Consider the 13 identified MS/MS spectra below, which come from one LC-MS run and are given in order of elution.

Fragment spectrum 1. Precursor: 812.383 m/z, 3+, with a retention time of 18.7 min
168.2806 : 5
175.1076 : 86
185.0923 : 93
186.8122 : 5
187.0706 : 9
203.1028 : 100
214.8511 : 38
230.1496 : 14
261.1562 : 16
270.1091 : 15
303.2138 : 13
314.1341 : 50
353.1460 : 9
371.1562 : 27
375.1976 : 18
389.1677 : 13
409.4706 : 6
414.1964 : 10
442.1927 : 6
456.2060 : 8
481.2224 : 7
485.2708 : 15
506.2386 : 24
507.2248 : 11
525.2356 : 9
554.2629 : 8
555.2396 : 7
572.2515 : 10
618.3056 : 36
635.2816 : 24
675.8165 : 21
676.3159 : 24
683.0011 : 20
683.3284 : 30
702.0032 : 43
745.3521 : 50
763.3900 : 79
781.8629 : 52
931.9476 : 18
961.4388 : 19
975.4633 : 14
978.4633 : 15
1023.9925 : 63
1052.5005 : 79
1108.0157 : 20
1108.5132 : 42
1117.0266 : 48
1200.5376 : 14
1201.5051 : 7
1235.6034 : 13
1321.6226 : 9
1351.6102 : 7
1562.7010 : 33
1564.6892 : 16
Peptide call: TTEGPSATKPDDKEQSKEMNNK
Reliability: 0.99
Formula: C98H163N29O41S; Backbone bonds with an ion: 14 of 21
What each peak is: a2+ = 175.11; b2-H2O+ = 185.09; int EG = 187.07; b2+ = 203.10; int TK = 230.15; y2+ = 261.16; b3-H2O+ = 314.13; b4-H2O+ = 371.16; y3+ = 375.20; b4+ = 389.17; int KPDD = 456.21; y8-NH3++ = 481.22; int PSATK = 485.27; y4+ = 506.24; y9++ = 554.26; b6-H2O+ = 555.24; y10++ = 618.31; y5+ = 635.28; y11++ = 675.82; y11++ 13C = 676.32; y19+++ = 702.00; y13++ = 781.86; y16++ = 931.95; y8-NH3+ = 961.44; y17++ = 975.46; y8+ = 978.46; y18++ = 1023.99; y19++ = 1052.50; y20-H2O++ = 1108.02; y20-NH3++ = 1108.51; y20++ = 1117.03; b12+ = 1200.54; y10+ = 1235.60; y13+ = 1562.70

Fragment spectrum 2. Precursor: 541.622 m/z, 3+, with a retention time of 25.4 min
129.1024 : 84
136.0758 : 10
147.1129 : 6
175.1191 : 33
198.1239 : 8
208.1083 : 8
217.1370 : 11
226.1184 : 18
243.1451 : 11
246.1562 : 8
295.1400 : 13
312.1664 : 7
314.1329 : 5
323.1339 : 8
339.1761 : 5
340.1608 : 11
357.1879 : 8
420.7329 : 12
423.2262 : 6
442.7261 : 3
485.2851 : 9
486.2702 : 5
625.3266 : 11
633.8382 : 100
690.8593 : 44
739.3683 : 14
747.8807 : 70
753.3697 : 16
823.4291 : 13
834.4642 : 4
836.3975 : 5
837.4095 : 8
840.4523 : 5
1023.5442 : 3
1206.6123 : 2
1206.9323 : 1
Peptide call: KNNPESLPQHFRR
Reliability: 0.90
Formula: C70H111N25O20; Backbone bonds with an ion: 5 of 12
What each peak is: y1+ = 175.12; b2-NH3+ = 226.12; b2+ = 243.15; int PES = 314.13; b3-H2O+ = 339.18; b3-NH3+ = 340.16; b3+ = 357.19; y6++ = 420.73; y10-NH3++ = 625.33; y10++ = 633.84; y11++ = 690.86; y12-NH3++ = 739.37; y12++ = 747.88; y6-NH3+ = 823.43; y6+ = 840.45; y8-NH3+ = 1023.54

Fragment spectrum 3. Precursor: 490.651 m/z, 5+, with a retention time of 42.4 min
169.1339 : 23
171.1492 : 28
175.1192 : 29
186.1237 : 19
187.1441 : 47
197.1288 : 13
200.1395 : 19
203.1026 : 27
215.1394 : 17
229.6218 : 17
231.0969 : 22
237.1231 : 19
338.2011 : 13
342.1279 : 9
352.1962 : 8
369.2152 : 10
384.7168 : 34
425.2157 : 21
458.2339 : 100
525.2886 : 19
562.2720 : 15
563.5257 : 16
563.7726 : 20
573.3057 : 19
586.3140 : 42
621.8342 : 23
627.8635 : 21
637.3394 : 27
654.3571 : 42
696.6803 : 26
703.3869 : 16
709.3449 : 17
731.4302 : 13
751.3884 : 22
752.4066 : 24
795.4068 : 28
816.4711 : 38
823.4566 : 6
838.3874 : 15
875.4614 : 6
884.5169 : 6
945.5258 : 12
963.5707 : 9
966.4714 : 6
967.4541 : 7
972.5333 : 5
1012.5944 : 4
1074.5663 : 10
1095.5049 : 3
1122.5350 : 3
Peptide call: VVYTDHQRLELEKEFHYSR
Reliability: 0.90
Formula: C110H165N31O33; Backbone bonds with an ion: 8 of 18
What each peak is: a2+ = 171.15; y1+ = 175.12; y5+++ = 237.12; y3+ = 425.22; y4+ = 562.27; y16+++ = 696.68; y5+ = 709.34; y12-NH3++ = 795.41; y6+ = 838.39; y7+ = 966.47; y8+ = 1095.50

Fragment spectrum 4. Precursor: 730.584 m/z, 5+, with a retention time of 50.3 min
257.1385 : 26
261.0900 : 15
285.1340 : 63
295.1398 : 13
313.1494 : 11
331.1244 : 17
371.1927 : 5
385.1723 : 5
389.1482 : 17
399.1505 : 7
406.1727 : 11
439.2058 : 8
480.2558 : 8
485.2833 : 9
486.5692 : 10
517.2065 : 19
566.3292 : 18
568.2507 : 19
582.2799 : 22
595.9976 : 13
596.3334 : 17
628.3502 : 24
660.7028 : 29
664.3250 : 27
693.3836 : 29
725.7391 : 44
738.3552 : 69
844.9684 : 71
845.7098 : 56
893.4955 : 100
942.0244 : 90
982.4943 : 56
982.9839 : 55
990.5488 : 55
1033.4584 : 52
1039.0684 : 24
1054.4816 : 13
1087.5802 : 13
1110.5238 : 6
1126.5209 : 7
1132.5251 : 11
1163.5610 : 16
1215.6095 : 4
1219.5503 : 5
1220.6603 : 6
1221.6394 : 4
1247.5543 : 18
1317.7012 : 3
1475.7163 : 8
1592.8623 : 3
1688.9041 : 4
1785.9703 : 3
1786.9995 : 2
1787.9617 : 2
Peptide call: MEQQPARPPQPSQPPPPPPPMPFRAPTKPPAGPK
Reliability: 0.90
Formula: C166H258N46O43S2; Backbone bonds with an ion: 11 of 33
What each peak is: b2+ = 261.09; int QPS-H2O = 295.14; int QPS = 313.15; b3+ = 389.15; b4+ = 517.21; y6+ = 566.33; b10++ = 582.28; y17+++ = 596.00; y17+++ 13C = 596.33; y18+++ = 628.35; y19+++ = 660.70; b13++ = 738.36; y16++ = 844.97; y17++ = 893.50; y18++ = 942.02; y19++ = 990.55; y20++ = 1039.07; b10+ = 1163.56; b13+ = 1475.72; y17+ = 1785.97

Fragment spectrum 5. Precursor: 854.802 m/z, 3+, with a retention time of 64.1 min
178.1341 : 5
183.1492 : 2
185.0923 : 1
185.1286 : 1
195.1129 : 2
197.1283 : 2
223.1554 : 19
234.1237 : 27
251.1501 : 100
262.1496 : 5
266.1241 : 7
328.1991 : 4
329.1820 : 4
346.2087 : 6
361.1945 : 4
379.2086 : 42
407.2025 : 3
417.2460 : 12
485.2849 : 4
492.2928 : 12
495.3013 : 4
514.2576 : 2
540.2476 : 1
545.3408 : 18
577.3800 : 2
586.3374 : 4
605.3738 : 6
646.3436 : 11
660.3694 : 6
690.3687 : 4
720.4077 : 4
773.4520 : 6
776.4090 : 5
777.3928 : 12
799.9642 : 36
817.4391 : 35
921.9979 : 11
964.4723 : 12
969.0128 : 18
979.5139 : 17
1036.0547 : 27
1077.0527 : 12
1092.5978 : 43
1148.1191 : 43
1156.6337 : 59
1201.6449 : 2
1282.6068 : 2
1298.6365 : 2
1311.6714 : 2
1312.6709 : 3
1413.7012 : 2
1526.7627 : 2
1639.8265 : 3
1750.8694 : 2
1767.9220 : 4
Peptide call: LHQLLDEDLRQTVEVLDKAQAK
Reliability: 0.99
Formula: C111H188N32O37; Backbone bonds with an ion: 11 of 21
What each peak is: a2+ = 223.16; b2+ = 251.15; int HQ = 266.12; y3-H2O+ = 328.20; y3-NH3+ = 329.18; y3+ = 346.21; b3-H2O+ = 361.19; b3+ = 379.21; y4+ = 417.25; int RQTV = 485.28; b4+ = 492.29; y5+ = 545.34; a5+ = 577.38; b5+ = 605.37; y6+ = 660.37; b6+ = 720.41; y7+ = 773.45; y14++ = 799.96; y16++ = 922.00; b8+ = 964.47; y17++ = 979.51; y18++ = 1036.05; y19++ = 1092.60; y20-NH3++ = 1148.12; y20++ = 1156.63

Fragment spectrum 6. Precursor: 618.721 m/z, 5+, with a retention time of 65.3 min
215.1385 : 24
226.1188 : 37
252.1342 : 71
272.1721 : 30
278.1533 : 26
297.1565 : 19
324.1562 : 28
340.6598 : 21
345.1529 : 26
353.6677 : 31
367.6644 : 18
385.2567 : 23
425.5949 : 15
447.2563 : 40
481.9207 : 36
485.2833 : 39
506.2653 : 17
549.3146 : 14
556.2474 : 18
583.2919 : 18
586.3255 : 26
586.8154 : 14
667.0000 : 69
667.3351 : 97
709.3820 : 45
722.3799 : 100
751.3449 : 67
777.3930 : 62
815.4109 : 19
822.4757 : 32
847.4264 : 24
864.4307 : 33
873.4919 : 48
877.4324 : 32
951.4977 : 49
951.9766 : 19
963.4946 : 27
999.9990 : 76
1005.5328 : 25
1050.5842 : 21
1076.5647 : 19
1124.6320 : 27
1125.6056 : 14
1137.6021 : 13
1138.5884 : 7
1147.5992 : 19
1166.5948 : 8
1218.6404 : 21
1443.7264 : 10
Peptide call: INHSNNAIVKPPEMTPQAAAKELEEVMK
Reliability: 0.90
Formula: C133H221N37O43S2; Backbone bonds with an ion: 13 of 27
What each peak is: int PQ = 226.12; y2+ = 278.15; int PQA = 297.16; int PPE = 324.16; b6++ = 340.66; b7-NH3++ = 367.66; y13+++ = 481.92; y4+ = 506.27; int PPEMT = 556.25; y18+++ = 667.00; y18+++ 13C = 667.34; y13++ = 722.38; b7+ = 751.34; b15-NH3++ = 815.41; b8+ = 864.43; y7+ = 877.43; b9+ = 963.49; y18++ = 1000.00; y8+ = 1005.53; y9+ = 1076.56; y10+ = 1147.60; y11+ = 1218.64

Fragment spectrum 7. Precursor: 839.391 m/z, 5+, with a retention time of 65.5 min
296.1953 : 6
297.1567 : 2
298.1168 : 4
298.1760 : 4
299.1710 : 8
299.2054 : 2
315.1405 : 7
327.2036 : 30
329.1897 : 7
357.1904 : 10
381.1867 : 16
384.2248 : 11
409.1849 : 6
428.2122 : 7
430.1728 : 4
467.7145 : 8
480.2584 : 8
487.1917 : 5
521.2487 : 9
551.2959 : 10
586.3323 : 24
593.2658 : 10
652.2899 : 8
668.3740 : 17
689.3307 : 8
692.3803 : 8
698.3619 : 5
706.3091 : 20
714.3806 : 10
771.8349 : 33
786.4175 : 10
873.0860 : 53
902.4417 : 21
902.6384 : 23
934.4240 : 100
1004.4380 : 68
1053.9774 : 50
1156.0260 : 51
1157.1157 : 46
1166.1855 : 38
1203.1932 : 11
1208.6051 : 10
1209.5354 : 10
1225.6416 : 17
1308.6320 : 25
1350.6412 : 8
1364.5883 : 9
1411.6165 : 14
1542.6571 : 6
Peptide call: NVLGWQDANSTEFDPKTSHPVVIDMPEHNPGQMGGTMR
Reliability: 0.90
Formula: C179H274N52O59S3; Backbone bonds with an ion: 11 of 37
What each peak is: int PVV = 296.20; a3+ = 299.21; b3+ = 327.20; int LGW = 357.19; b4+ = 384.22; int WQD = 430.17; y9++ = 467.71; int GWQD = 487.19; y5+ = 521.25; int PKTSH = 551.30; y11++ = 593.27; y6+ = 652.29; y19+++ = 689.33; b6+ = 698.36; y13++ = 706.31; y14++ = 771.83; y9+ = 934.42; y24++ = 1308.63; y13+ = 1411.62; y14+ = 1542.66

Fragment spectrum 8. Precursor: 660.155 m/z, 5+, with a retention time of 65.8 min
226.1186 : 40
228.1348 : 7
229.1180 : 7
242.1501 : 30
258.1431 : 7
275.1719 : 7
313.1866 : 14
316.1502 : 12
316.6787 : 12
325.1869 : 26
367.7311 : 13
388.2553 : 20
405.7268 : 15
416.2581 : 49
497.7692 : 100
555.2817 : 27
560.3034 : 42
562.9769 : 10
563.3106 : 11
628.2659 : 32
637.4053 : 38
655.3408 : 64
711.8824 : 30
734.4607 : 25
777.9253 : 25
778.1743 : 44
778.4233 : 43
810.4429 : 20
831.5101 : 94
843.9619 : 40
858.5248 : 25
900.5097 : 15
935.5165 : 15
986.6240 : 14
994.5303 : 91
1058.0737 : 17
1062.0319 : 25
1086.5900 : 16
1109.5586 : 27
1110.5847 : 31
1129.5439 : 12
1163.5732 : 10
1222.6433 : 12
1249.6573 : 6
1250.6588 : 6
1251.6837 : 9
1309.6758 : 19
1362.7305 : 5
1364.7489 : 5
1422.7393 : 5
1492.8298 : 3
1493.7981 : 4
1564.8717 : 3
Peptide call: TSPQVLGHILKPGTTESGALSLDPSHIGDLQK
Reliability: 0.90
Formula: C144H238N40O48; Backbone bonds with an ion: 11 of 31
What each peak is: int PQ = 226.12; int QV = 228.13; int LD = 229.12; int LQ = 242.15; a3+ = 258.14; y2+ = 275.17; int SLD = 316.15; int PQV = 325.19; y3+ = 388.26; y7++ = 405.73; y9++ = 497.77; y10++ = 555.28; y5+ = 560.30; y12++ = 655.34; y13++ = 711.88; y7+ = 810.44; y9+ = 994.53; y21++ = 1062.03; y10+ = 1109.56; y11+ = 1222.64; y12+ = 1309.68; y14+ = 1493.80

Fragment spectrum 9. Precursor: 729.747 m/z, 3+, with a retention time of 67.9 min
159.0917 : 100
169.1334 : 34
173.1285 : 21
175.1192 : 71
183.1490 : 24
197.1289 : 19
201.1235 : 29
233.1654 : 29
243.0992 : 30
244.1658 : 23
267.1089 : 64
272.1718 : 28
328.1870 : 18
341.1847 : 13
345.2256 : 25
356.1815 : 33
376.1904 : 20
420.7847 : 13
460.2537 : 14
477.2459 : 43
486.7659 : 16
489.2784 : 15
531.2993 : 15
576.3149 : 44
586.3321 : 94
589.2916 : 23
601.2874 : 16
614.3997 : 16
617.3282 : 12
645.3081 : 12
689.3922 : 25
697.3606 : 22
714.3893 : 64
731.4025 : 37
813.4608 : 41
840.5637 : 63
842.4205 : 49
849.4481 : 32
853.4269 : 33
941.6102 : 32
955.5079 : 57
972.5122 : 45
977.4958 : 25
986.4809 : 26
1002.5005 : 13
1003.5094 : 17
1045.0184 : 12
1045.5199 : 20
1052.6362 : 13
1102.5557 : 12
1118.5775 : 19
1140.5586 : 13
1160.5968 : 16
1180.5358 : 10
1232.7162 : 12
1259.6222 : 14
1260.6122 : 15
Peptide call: KLDEDLQLYQTPLELKLK
Reliability: 0.90
Formula: C100H167N23O31; Backbone bonds with an ion: 6 of 17
What each peak is: y7++ = 420.78; b5+ = 601.29; y7+ = 840.56; b7+ = 842.42; y8+ = 941.61; b8+ = 955.51; y9-NH3+ = 1052.64; b9+ = 1118.58; y10+ = 1232.72

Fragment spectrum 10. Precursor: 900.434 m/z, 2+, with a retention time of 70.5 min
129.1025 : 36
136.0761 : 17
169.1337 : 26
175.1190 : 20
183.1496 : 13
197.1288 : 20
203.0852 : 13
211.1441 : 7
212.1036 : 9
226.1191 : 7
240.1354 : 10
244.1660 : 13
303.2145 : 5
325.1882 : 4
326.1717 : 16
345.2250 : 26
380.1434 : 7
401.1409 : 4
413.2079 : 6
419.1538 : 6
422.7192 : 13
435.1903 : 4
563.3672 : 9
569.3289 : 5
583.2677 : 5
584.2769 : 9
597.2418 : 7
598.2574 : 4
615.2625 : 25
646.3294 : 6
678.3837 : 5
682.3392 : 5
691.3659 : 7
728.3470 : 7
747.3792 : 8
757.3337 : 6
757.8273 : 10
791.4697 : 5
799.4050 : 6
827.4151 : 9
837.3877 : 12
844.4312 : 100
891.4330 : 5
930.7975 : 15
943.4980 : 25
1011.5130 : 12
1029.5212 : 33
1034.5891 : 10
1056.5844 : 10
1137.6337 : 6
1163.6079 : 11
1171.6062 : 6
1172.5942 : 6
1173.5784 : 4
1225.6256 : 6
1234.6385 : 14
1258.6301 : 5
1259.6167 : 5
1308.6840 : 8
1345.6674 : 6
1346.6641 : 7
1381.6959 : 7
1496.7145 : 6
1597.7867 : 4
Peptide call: MATDFAENELDLFRK
Reliability: 0.90
Formula: C79H122N20O26S; Backbone bonds with an ion: 9 of 14
What each peak is: y1-H2O+ = 129.10; b2+ = 203.09; y2+ = 303.21; b4-H2O+ = 401.14; b4+ = 419.15; y4+ = 563.37; y5+ = 678.38; y11++ = 691.37; y6+ = 791.47; y13++ = 799.41; parent-H2O++ = 891.43; y9+ = 1163.61; y10+ = 1234.64; y11+ = 1381.70; y12+ = 1496.71; y13+ = 1597.79
Probable second peptide in the scan: TKVENGEGTIPVESSDIVPTWDGIR, charge 3, m/z 900.46; its peaks: y1+ = 175.12; y3+ = 345.23; y5+ = 646.33; y6+ = 747.38; y7+ = 844.43; y8+ = 943.50; b10+ = 1029.52; y9+ = 1056.58; y10+ = 1171.61; y12+ = 1345.67

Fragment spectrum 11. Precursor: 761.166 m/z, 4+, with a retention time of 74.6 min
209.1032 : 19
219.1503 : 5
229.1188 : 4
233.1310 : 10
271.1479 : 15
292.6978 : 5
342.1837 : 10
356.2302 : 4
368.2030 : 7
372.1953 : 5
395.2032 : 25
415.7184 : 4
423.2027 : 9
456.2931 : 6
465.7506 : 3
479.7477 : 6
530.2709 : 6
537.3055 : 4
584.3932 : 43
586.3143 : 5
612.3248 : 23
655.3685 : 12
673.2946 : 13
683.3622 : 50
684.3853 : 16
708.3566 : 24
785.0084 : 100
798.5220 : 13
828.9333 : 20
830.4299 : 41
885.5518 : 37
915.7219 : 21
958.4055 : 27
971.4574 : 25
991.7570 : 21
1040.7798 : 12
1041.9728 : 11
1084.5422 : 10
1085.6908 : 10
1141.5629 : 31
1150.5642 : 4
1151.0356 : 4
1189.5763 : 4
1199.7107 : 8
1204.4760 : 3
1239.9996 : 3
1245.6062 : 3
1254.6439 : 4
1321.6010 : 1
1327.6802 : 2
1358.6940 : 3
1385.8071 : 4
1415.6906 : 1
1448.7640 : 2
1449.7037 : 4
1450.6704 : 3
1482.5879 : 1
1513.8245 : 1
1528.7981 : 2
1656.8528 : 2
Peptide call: AHNGSLQHLTWLGLQWNSLSTLPAIRK
Reliability: 0.99
Formula: C138H217N41O37; Backbone bonds with an ion: 13 of 26
What each peak is: b2+ = 209.10; y5++ = 292.70; b8++ = 423.20; b9++ = 479.75; b10++ = 530.27; y5+ = 584.39; y12-H2O++ = 684.39; b13++ = 708.36; y7+ = 798.52; b15++ = 828.93; y8+ = 885.55; y11+ = 1199.71; b11+ = 1245.61; b12+ = 1358.69; y12+ = 1385.81; b13+ = 1415.69; y13+ = 1513.82; b14+ = 1528.80; b15+ = 1656.85

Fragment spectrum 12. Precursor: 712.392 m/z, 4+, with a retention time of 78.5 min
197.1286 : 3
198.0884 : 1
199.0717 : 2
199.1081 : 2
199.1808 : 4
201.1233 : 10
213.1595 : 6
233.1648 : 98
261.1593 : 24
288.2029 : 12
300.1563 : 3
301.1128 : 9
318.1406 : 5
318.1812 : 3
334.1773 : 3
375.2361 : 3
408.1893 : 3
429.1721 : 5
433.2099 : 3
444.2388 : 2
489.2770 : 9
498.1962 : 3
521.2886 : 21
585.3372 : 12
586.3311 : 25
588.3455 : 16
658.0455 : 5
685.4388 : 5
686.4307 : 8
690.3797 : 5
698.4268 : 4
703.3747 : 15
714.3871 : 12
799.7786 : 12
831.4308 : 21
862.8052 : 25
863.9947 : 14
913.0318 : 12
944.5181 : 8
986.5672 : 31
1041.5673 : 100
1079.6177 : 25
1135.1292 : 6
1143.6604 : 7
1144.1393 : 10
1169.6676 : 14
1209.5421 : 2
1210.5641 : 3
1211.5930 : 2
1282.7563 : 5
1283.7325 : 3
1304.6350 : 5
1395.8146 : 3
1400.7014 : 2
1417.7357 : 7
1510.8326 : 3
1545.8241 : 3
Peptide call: FLGDQQSVFVSKDLLKPIQDVNSLR
Reliability: 0.99
Formula: C128H208N34O39; Backbone bonds with an ion: 18 of 24
What each peak is: int SL = 201.12; a2+ = 233.16; b2+ = 261.16; y2+ = 288.20; int GDQ = 301.11; b3+ = 318.18; int SVF = 334.18; y3+ = 375.24; int GDQQ = 429.17; b4+ = 433.21; y4+ = 489.28; y9++ = 521.29; y10++ = 585.34; y5+ = 588.35; y17+++ = 658.05; y12++ = 698.43; y6+ = 703.37; y7+ = 831.43; y23+++ = 862.81; y16++ = 913.03; y8+ = 944.52; y17++ = 986.57; y9+ = 1041.57; y19++ = 1079.62; y20-NH3++ = 1135.13; y20++ = 1143.66; y10+ = 1169.67; y11+ = 1282.76; y12+ = 1395.81

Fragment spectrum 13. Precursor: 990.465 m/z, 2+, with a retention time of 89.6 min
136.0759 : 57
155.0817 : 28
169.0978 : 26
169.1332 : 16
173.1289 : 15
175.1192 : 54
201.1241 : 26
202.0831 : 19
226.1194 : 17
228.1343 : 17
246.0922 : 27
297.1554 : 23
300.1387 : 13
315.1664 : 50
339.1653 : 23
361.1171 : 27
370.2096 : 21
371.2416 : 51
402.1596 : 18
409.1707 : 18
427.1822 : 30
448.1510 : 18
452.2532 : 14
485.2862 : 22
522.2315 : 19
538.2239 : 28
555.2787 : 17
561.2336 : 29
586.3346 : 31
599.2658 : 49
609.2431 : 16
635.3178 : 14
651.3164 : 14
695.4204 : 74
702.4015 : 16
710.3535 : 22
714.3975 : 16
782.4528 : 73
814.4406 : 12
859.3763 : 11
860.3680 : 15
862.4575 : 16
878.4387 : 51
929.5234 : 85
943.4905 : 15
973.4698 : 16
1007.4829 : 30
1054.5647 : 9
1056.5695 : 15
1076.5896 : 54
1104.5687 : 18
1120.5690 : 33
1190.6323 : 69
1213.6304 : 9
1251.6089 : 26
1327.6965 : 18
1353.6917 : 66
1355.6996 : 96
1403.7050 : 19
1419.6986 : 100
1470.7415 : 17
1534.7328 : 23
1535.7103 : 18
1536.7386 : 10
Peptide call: LSNMDPAMLENLLSM(ox)ER
Reliability: 0.99
Formula: C81H138N22O29S3; Backbone bonds with an ion: 11 of 16
What each peak is: a2+ = 173.13; y1+ = 175.12; b2+ = 201.12; b3-H2O+ = 297.16; int PAM = 300.14; b3+ = 315.17; int NMD = 361.12; int SNMD = 448.15; y4+ = 538.22; b5+ = 561.23; y5+ = 651.32; y12++ = 710.35; y7-CH4SO+ = 814.44; b8+ = 860.37; y7+ = 878.44; y8-CH4SO+ = 943.49; y8+ = 1007.48; y9-CH4SO+ = 1056.57; y9+ = 1120.57; y10+ = 1251.61; y12-CH4SO+ = 1355.70; y12+ = 1419.70; y13+ = 1534.73

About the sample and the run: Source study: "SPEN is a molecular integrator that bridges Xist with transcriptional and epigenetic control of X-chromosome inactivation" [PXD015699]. The origin of the sample is Mus musculus. The sample: material: nuclear extract; extract: GFP-trap immunoprecipitate. Protease: trypsin. Tandem mass spectra were obtained on Q Exactive HF-X by means of HCD fragmentation.